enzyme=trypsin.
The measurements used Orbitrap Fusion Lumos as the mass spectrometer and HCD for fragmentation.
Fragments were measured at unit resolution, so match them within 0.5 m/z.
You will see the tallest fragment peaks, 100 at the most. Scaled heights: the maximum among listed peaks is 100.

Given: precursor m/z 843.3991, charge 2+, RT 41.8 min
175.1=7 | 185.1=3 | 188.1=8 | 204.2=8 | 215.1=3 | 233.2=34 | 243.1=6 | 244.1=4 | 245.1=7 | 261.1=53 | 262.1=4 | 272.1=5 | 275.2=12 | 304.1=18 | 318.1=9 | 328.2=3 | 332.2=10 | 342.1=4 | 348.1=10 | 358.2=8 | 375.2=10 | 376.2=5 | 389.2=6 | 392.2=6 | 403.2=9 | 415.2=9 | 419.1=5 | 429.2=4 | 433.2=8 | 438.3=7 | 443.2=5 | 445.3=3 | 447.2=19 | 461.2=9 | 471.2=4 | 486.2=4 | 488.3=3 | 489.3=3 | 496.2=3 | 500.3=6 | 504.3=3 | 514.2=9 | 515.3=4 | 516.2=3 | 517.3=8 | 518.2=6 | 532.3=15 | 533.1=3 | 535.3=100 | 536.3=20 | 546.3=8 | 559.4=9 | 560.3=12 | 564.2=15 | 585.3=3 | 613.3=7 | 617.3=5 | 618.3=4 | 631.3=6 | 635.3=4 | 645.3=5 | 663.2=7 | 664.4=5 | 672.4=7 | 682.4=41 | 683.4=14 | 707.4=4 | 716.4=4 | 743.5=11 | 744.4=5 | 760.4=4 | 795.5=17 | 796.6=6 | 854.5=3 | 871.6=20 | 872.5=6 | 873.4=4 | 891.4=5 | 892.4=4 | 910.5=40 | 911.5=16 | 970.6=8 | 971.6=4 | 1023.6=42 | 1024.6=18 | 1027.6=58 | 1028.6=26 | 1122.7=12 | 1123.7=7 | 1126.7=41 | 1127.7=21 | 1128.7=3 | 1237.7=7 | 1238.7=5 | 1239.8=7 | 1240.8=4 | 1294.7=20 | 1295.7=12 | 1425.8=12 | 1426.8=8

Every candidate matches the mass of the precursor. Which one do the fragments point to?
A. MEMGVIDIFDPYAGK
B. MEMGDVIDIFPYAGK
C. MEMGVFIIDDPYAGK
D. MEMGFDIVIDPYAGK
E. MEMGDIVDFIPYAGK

B fits best.

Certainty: confident
Peak assignments: 204.2 (y2) | 233.2 (a2) | 243.1 (b2-H2O) | 261.1 (b2) | 275.2 (y3) | 375.2 (b3-NH3) | 392.2 (b3) | 438.3 (y4) | 517.3 (y5-H2O) | 535.3 (y5) | 536.3 (y5 13C) | 546.3 (b5-H2O) | 564.2 (b5) | 635.3 (a6) | 645.3 (b6-H2O) | 663.2 (b6) | 682.4 (y6) | 683.4 (y6 13C) | 795.5 (y7) | 796.6 (y7 13C) | 891.4 (b8) | 910.5 (y8) | 911.5 (y8 13C) | 1023.6 (y9) | 1024.6 (y9 13C) | 1122.7 (y10) | 1123.7 (y10 13C) | 1237.7 (y11) | 1238.7 (y11 13C) | 1294.7 (y12) | 1295.7 (y12 13C) | 1425.8 (y13) | 1426.8 (y13 13C)